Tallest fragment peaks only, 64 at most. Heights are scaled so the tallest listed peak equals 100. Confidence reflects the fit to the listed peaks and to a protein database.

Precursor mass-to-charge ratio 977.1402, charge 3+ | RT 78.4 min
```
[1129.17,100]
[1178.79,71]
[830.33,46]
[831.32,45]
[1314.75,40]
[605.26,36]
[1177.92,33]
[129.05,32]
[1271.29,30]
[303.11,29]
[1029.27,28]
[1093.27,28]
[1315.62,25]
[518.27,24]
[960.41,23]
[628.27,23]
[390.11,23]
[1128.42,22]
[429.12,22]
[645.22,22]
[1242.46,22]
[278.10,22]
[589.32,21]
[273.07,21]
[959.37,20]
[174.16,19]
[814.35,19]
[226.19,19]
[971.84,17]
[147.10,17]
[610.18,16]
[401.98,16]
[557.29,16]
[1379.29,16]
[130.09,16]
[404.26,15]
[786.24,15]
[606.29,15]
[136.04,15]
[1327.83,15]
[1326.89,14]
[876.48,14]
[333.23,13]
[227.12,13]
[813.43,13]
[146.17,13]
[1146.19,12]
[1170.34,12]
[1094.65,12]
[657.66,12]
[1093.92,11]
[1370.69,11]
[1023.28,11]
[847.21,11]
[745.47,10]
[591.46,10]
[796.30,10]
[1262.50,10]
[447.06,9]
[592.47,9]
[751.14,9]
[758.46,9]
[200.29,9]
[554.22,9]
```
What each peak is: 129.05 is y1-H2O | 146.17 is a1 | 147.10 is y1 | 174.16 is b1 | 278.10 is y2 | 303.11 is b2 | 390.11 is b3 | 429.12 is b4-H2O | 447.06 is b4 | 557.29 is b5-H2O | 589.32 is b10^2 | 605.26 is y5 | 606.29 is y5 13C | 745.47 is b7 | 813.43 is y7-NH3 | 830.33 is y7 | 1093.27 is y19^2 | 1177.92 is y21^2 | 1242.46 is y22^2 | 1314.75 is y12 | 1315.62 is y12 13C | 1326.89 is b24^2
Rank 1: [Acetyl]-MESGQVAEFRPVELGGQELPKPDDMK
Confidence in the match: fairly confident
Alternative assignments: none found
Calculated mass: 2928.3997 Da | Precursor error: -0.3 ppm | Explained intensity: 38% | Backbone bonds with an ion: 12 of 25 | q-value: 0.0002 | Source protein: HSac2 domain-containing protein (XELAEV_18029605mg, A0A974CSD8) | Location: 1-26 | Organism: Xenopus laevis | Stretches of unproven order: V6-A7, E8-R10, P11-L14, G15-L19, P20-K21, P22-D24

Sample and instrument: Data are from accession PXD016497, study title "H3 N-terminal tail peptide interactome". The specimen is from Xenopus laevis. Sample conditions: material: egg extract; extract: biotinylated H3.3 N-terminal tail peptide pull-down, streptavidin beads. Digest: trypsin. Spectra were acquired by HCD fragmentation; the instrument was Orbitrap Fusion. Expect fragment mass errors of up to 0.5 m/z.